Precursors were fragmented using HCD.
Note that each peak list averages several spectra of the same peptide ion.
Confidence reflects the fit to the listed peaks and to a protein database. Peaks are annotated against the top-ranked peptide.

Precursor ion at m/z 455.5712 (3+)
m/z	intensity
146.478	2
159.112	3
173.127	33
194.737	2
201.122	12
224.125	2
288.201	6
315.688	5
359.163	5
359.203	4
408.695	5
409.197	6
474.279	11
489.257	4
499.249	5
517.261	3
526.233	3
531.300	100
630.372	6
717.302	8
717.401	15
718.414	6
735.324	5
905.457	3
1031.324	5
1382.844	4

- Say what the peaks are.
  a2 173.127, b2 201.122, y2 288.201, y5²⁺ 315.688, y6²⁺ 359.203, y3 474.279, a6 489.257, b6-H2O 499.249, b6 517.261, y4 531.300, y5 630.372, y6 717.401, y6+i 718.414, b8 735.324, y8 905.457

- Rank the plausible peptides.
  SLSTAGMSVGWIR
Conf.: almost certain, 99%

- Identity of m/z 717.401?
  The m/z 717.401 peak is y6, meaning the last 6 residues (SVGWIR), charge 1+.

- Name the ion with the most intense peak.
  m/z 531.300, ion y4, the last 4 residues (GWIR), charge 1+.